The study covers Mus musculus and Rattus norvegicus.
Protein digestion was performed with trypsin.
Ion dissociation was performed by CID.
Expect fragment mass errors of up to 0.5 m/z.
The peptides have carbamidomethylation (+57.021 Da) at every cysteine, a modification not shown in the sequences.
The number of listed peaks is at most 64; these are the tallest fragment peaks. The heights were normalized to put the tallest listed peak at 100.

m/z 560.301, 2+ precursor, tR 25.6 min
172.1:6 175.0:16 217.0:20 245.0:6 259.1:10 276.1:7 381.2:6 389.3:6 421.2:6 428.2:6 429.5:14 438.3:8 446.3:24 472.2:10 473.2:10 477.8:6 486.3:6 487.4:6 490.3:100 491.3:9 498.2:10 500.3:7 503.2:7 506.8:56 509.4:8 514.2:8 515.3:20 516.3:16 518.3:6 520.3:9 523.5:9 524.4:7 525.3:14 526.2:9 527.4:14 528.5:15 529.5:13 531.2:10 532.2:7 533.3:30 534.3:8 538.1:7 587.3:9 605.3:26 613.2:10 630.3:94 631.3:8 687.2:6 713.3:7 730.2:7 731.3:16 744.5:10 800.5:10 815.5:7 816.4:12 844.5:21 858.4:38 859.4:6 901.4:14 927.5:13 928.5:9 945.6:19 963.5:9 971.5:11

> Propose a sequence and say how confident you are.
  MLNRDTITR	0.99

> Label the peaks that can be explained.
175.0 y1, 276.1 y2, 389.3 y3, 490.3 y4, 605.3 y5, 381.2 y6^2, 438.3 y7^2, 245.0 b2, 515.3 b4, 630.3 b5, 731.3 b6, 844.5 b7, 945.6 b8, 472.2 y4-H2O, 587.3 y5-H2O, 858.4 y7-NH3, 971.5 y8-NH3, 498.2 b4-NH3, 613.2 b5-NH3, 713.3 b6-H2O, 927.5 b8-H2O, 217.0 a2, 816.4 a7, 491.3 y4+i, 631.3 b5+i, 859.4 y7-NH3+i

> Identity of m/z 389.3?
m/z 389.3 is labelled y3, which refers to the last 3 residues (ITR), charge 1+.

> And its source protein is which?
Carbonic anhydrase-related protein 10 (Ca10, P61215, Mus musculus), residues 199 to 207; the same sequence is also encoded elsewhere (other genes: 2).